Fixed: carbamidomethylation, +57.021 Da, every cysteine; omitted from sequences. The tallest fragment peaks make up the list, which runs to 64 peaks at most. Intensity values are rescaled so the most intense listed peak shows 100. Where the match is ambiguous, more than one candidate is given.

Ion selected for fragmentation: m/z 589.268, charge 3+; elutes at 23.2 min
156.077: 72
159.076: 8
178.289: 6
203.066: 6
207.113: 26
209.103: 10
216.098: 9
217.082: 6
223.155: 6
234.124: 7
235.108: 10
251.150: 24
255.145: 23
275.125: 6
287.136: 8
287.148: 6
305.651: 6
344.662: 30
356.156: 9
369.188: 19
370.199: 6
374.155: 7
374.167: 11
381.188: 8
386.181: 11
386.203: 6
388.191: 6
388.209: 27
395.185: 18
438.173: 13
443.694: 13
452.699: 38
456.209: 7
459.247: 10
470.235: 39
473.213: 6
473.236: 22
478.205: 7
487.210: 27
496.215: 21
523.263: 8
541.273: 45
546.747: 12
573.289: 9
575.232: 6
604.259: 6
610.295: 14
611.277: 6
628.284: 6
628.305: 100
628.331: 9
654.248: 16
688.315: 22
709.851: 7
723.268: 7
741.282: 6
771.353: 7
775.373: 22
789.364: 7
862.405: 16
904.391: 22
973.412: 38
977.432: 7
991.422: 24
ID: LHHANDTDSFSATNVH (confidence 99%)
Monoisotopic mass: 1764.7816 Da
Explained intensity: 85%
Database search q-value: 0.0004
Precursor neutral mass: 1764.782 Da
Assigned peaks: 156.077 -> y_1 | 159.076 -> int. SA | 203.066 -> int. DS | 207.113 -> int. SF-CO | 209.103 -> int. HA | 216.098 -> int. TN | 217.082 -> int. DT | 223.155 -> a_2 | 235.108 -> int. SF | 251.150 -> b_2 | 255.145 -> y_2 | 275.125 -> int. HH | 287.136 -> int. ATN | 287.148 -> b_5++ | 305.651 -> y_6-H2O++ | 344.662 -> b_6++ | 369.188 -> y_3 | 370.199 -> b_3-H2O | 374.167 -> int. SATN | 386.181 -> b_7-H2O++ | 386.203 -> int. ATNV | 388.191 -> y_7++ | 388.209 -> b_3 | 395.185 -> b_7++ | 438.173 -> int. HAND | 443.694 -> b_8-H2O++ | 452.699 -> b_8++ | 459.247 -> b_4 | 470.235 -> y_4 | 487.210 -> b_9-H2O++ | 496.215 -> b_9++ | 523.263 -> y_5-H2O | 541.273 -> y_5 | 573.289 -> b_5 | 604.259 -> b_11-H2O++ | 610.295 -> y_6-H2O | 611.277 -> y_6-NH3 | 628.305 -> y_6 | 688.315 -> b_6 | 771.353 -> b_7-H2O | 775.373 -> y_7 | 789.364 -> b_7 | 862.405 -> y_8 | 904.391 -> b_8 | 973.412 -> b_9-H2O | 977.432 -> y_9 | 991.422 -> b_9

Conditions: Species of origin: Escherichia coli. Experimental condition: run type: fraction series; strain: K12; material: affinity pull-down eluate from cell lysate; genotype: SPA-tagged nusG; treatment: anti-FLAG pull-down, bait NusG; extract: sulfo-SDA crosslinked tryptic peptides, peptide size exclusion fraction; fraction: SEC fraction 10. The peptides result from digestion with trypsin. The instrument in this experiment was Orbitrap Fusion Lumos.